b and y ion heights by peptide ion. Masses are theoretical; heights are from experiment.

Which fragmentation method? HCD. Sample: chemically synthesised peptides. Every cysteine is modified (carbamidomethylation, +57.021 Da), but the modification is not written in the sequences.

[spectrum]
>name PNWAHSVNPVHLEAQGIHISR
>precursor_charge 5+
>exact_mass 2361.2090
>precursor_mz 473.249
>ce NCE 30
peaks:
mz[175.119]=11 y(1), mz[212.103]=28 b(2), mz[256.651]=57 y(4) 2+, mz[262.151]=26 y(2), mz[303.643]=23 b(5) 2+
mz[313.193]=2 y(5) 2+, mz[341.703]=7 y(6) 2+, mz[347.159]=18 b(6) 2+, mz[375.235]=57 y(3), mz[398.182]=10 b(3)
mz[405.733]=2 y(7) 2+, mz[413.872]=6 b(11) 3+, mz[420.898]=51 y(11) 3+, mz[441.251]=20 y(8) 2+, mz[453.714]=71 b(8) 2+
mz[453.921]=2 y(12) 3+, mz[469.219]=11 b(4), mz[486.272]=23 y(13) 3+, mz[494.581]=3 b(13) 3+, mz[502.241]=20 b(9) 2+
mz[505.773]=21 y(9) 2+, mz[512.294]=76 y(4), mz[518.260]=9 b(14) 3+, mz[524.286]=20 y(14) 3+, mz[551.775]=2 b(10) 2+
mz[557.309]=8 y(15) 3+, mz[560.946]=6 b(15) 3+, mz[562.315]=33 y(10) 2+, mz[579.953]=2 b(16) 3+, mz[586.320]=10 y(16) 3+
mz[606.278]=6 b(5), mz[620.305]=8 b(11) 2+, mz[625.378]=9 y(5), mz[630.844]=100 y(11) 2+, mz[632.006]=16 y(17) 3+
mz[655.685]=9 y(18) 3+, mz[680.378]=4 y(12) 2+, mz[682.399]=37 y(6), mz[728.905]=20 y(13) 2+, mz[741.368]=6 b(13) 2+
mz[776.886]=10 b(14) 2+, mz[785.926]=16 y(14) 2+, mz[792.379]=7 b(7), mz[810.458]=10 y(7), mz[840.916]=2 b(15) 2+
mz[869.426]=10 b(16) 2+, mz[878.976]=8 y(16) 2+, mz[881.495]=24 y(8), mz[906.422]=17 b(8), mz[1010.538]=33 y(9)
mz[1102.543]=6 b(10), mz[1123.622]=13 y(10), mz[1260.681]=3 y(11)

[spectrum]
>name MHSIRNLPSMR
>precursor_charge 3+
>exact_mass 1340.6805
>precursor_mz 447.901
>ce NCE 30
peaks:
mz[175.119]=9 y(1), mz[245.626]=3 y(4) 2+, mz[269.107]=22 b(2), mz[356.139]=1 b(3), mz[359.189]=1 y(6) 2+
mz[370.187]=1 b(6) 2+, mz[393.191]=3 y(3), mz[426.729]=1 b(7) 2+, mz[437.240]=2 y(7) 2+, mz[490.244]=19 y(4)
mz[493.782]=7 y(8) 2+, mz[518.771]=1 b(9) 2+, mz[537.298]=100 y(9) 2+, mz[603.328]=3 y(5), mz[605.827]=50 y(10) 2+
mz[717.371]=4 y(6), mz[739.367]=2 b(6)

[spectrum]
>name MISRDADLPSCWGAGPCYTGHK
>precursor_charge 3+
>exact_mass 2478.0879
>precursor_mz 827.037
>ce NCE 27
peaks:
mz[395.182]=9 b(7) 2+, mz[431.697]=16 y(7) 2+, mz[460.208]=12 y(8) 2+, mz[500.250]=8 b(9) 2+, mz[524.237]=14 y(10) 2+
mz[605.304]=9 y(5), mz[617.277]=9 y(11) 2+, mz[697.292]=14 y(12) 2+, mz[745.332]=20 b(13) 2+, mz[789.335]=61 y(14) 2+
mz[789.356]=61 b(7), mz[809.361]=15 b(15) 2+, mz[862.388]=34 y(7), mz[902.440]=100 b(8), mz[919.409]=50 y(8)
mz[990.446]=27 y(9), mz[1047.468]=68 y(10), mz[1086.525]=20 b(10), mz[1117.989]=10 y(20) 2+, mz[1233.547]=28 y(11)
mz[1246.555]=34 b(11), mz[1560.693]=10 b(14)

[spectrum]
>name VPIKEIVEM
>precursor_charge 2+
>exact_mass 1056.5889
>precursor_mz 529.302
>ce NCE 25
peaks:
mz[150.058]=32 y(1), mz[197.128]=8 b(2), mz[279.101]=15 y(2), mz[310.213]=2 b(3), mz[340.721]=1 b(6) 2+
mz[378.169]=4 y(3), mz[390.255]=3 b(7) 2+, mz[431.241]=1 y(7) 2+, mz[438.307]=2 b(4), mz[454.776]=23 b(8) 2+
mz[479.768]=100 y(8) 2+, mz[567.350]=3 b(5), mz[620.296]=1 y(5), mz[680.434]=20 b(6), mz[748.391]=8 y(6)
mz[779.503]=46 b(7), mz[861.475]=16 y(7), mz[908.545]=39 b(8), mz[958.528]=15 y(8)

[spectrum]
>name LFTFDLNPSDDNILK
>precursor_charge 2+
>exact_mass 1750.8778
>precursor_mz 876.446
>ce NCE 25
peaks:
mz[147.113]=4 y(1), mz[260.197]=5 y(2), mz[261.160]=16 b(2), mz[362.207]=11 b(3), mz[373.281]=1 y(3)
mz[451.235]=1 y(8) 2+, mz[487.324]=4 y(4), mz[509.276]=1 b(4), mz[602.351]=4 y(5), mz[622.312]=1 y(11) 2+
mz[624.303]=11 b(5), mz[695.846]=3 y(12) 2+, mz[717.378]=3 y(6), mz[737.387]=8 b(6), mz[746.370]=11 y(13) 2+
mz[804.410]=4 y(7), mz[819.904]=3 y(14) 2+, mz[851.430]=11 b(7), mz[901.463]=100 y(8), mz[1015.505]=45 y(9)
mz[1128.589]=18 y(10), mz[1243.616]=24 y(11), mz[1390.685]=17 y(12), mz[1491.733]=17 y(13), mz[1492.695]=4 b(13)
mz[1605.780]=1 b(14)

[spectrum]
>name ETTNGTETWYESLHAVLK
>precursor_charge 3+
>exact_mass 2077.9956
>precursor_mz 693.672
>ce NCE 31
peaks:
mz[147.113]=41 y(1), mz[231.098]=28 b(2), mz[260.197]=39 y(2), mz[284.184]=3 y(5) 2+, mz[332.145]=3 b(3)
mz[359.265]=17 y(3), mz[384.242]=10 y(7) 2+, mz[430.302]=33 y(4), mz[448.764]=4 y(8) 2+, mz[503.210]=3 b(5)
mz[530.295]=25 y(9) 2+, mz[567.361]=42 y(5), mz[623.335]=25 y(10) 2+, mz[673.859]=30 y(11) 2+, mz[680.445]=15 y(6)
mz[738.380]=23 y(12) 2+, mz[767.477]=58 y(7), mz[788.904]=9 y(13) 2+, mz[817.415]=35 y(14) 2+, mz[834.348]=3 b(8)
mz[874.436]=20 y(15) 2+, mz[896.520]=71 y(8), mz[924.960]=9 y(16) 2+, mz[1059.583]=100 y(9), mz[1245.663]=33 y(10)
mz[1346.710]=20 y(11), mz[1475.753]=4 y(12)

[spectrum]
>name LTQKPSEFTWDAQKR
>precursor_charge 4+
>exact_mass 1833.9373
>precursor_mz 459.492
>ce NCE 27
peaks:
mz[175.119]=5 y(1), mz[215.139]=15 b(2), mz[216.140]=2 y(3) 2+, mz[251.658]=10 y(4) 2+, mz[284.676]=1 b(5) 2+
mz[303.214]=3 y(2), mz[309.172]=3 y(5) 2+, mz[394.196]=2 y(9) 3+, mz[402.212]=11 y(6) 2+, mz[431.272]=5 y(3)
mz[452.735]=15 y(7) 2+, mz[455.558]=4 y(11) 3+, mz[498.256]=11 y(12) 3+, mz[502.310]=15 y(4), mz[516.772]=1 b(9) 2+
mz[526.270]=11 y(8) 2+, mz[540.943]=7 y(13) 3+, mz[554.282]=2 b(14) 3+, mz[574.625]=87 y(14) 3+, mz[590.791]=4 y(9) 2+
mz[617.337]=25 y(5), mz[634.307]=8 y(10) 2+, mz[667.325]=1 b(11) 2+, mz[682.833]=100 y(11) 2+, mz[746.881]=29 y(12) 2+
mz[784.420]=2 b(7), mz[803.416]=17 y(6), mz[904.464]=6 y(7), mz[931.488]=1 b(8), mz[1051.532]=2 y(8)
mz[1180.575]=1 y(9), mz[1267.607]=1 y(10), mz[1364.659]=1 y(11)

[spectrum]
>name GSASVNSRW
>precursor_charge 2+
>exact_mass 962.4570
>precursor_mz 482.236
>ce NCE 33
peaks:
mz[145.061]=15 b(2), mz[205.097]=4 y(1), mz[216.098]=3 b(3), mz[303.130]=7 b(4), mz[331.174]=3 y(5) 2+
mz[361.198]=4 y(2), mz[374.690]=1 y(6) 2+, mz[380.191]=1 b(8) 2+, mz[402.198]=1 b(5), mz[410.209]=1 y(7) 2+
mz[448.230]=19 y(3), mz[562.273]=100 y(4), mz[661.342]=56 y(5), mz[748.374]=92 y(6), mz[759.374]=5 b(8)
mz[819.411]=31 y(7)

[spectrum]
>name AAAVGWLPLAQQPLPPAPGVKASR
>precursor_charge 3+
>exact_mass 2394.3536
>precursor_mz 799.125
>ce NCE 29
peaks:
mz[143.081]=22 b(2), mz[175.119]=3 y(1), mz[214.119]=58 b(3), mz[262.151]=1 y(2), mz[313.187]=14 b(4)
mz[333.188]=3 y(3), mz[357.716]=4 y(7) 2+, mz[370.208]=8 b(5), mz[441.761]=4 y(9) 2+, mz[461.283]=4 y(4)
mz[490.288]=59 y(10) 2+, mz[556.288]=16 b(6), mz[595.356]=3 y(12) 2+, mz[659.385]=1 y(13) 2+, mz[669.372]=15 b(7)
mz[714.426]=19 y(7), mz[723.415]=3 y(14) 2+, mz[758.933]=8 y(15) 2+, mz[766.425]=3 b(8), mz[785.463]=2 y(8)
mz[815.475]=2 y(16) 2+, mz[864.002]=100 y(17) 2+, mz[879.509]=1 b(9), mz[882.516]=14 y(9), mz[920.544]=24 y(18) 2+
mz[950.546]=2 b(10), mz[979.568]=100 y(10), mz[1013.583]=14 y(19) 2+, mz[1042.094]=47 y(20) 2+, mz[1078.604]=2 b(11)
mz[1091.628]=7 y(21) 2+, mz[1092.652]=10 y(11), mz[1127.147]=3 y(22) 2+, mz[1162.666]=1 y(23) 2+, mz[1189.705]=55 y(12)
mz[1206.663]=4 b(12), mz[1317.764]=9 y(13), mz[1445.822]=3 y(14), mz[1516.859]=3 y(15), mz[1726.996]=3 y(17)

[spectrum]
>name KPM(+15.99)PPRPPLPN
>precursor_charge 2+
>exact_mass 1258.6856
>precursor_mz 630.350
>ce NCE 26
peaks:
mz[133.061]=18 y(1), mz[226.155]=24 b(2), mz[230.114]=28 y(2), mz[373.190]=24 b(3), mz[444.259]=14 y(8) 2+
mz[515.797]=10 b(9) 2+, mz[564.323]=13 b(10) 2+, mz[566.303]=80 y(10) 2+, mz[790.457]=10 y(7), mz[887.510]=100 y(8)
mz[1030.587]=10 b(9), mz[1034.545]=28 y(9), mz[1131.598]=14 y(10)